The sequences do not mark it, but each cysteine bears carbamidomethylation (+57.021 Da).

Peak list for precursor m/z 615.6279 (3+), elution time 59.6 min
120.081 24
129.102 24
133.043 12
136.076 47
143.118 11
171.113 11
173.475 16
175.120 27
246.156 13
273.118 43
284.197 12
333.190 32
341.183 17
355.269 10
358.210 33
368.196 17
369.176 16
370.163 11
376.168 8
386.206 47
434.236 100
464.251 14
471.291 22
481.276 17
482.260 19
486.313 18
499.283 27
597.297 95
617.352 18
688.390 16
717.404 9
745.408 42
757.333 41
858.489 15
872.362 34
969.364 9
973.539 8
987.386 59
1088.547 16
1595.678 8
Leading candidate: KLLMMAGIDDCYTSAR
Certainty: near certain
PTMs: only the fixed ones
Formula: C77H129N21O25S3
Theoretical neutral mass: 1843.8631 Da
Mass error: -0.6 ppm
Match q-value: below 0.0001
Observed mass: 1843.862 Da
Order taken from the database: K1-L3
Fragment annotation:
133.043: Imm-C(cam)
136.076: Imm-Y
143.118: GI-CO internal
171.113: GI internal
175.120: y1
246.156: y2
333.190: y3
355.269: b3
370.163: y6-H2O²⁺
434.236: y4
486.313: b4
597.297: y5
617.352: b5
688.390: b6
745.408: b7
757.333: y6
858.489: b8
872.362: y7
969.364: y8-H2O
973.539: b9
987.386: y8
1088.547: b10

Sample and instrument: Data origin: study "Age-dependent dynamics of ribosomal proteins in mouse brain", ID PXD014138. The biological source of the sample is Mus musculus. Recorded for this sample: strain: CD-1 IGS. The peptides result from digestion with trypsin. The spectra were recorded on Orbitrap Fusion.